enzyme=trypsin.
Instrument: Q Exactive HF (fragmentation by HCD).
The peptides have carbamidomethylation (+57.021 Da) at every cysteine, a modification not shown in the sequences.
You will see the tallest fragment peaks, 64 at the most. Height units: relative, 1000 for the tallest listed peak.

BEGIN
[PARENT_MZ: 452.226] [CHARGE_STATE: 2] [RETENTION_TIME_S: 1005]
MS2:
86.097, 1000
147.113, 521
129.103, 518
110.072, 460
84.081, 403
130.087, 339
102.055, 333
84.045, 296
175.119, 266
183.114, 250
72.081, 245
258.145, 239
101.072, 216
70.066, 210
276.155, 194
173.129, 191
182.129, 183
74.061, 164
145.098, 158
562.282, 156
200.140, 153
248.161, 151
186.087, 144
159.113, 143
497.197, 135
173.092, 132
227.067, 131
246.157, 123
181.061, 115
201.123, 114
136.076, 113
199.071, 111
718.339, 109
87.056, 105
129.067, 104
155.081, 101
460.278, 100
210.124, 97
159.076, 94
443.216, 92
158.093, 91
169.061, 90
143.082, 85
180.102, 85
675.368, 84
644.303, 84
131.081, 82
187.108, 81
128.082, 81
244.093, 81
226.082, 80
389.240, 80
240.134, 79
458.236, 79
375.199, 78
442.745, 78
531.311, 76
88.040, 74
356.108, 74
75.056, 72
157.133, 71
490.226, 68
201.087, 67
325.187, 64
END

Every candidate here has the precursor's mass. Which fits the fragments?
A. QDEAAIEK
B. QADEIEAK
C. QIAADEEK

Selected: A, QDEAAIEK. Per candidate, the matched b and y ions number 6 for A, 2 for B and 2 for C.

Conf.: almost certain, 99%
Peak assignments: immonium E-18 84.045 | immonium K-17 84.081 | immonium L/I 86.097 | immonium D 88.040 | a1 101.072 | immonium E 102.055 | y1-18 129.103 | y1-17 130.087 | y1 147.113 | b2-18 226.082 | b2-17 227.067 | b2 244.093 | y2-18 258.145 | y2 276.155 | b3-17 356.108 | y3 389.240 | prec-18(2+) 443.216 | y4 460.278 | b5-18 497.197 | y5 531.311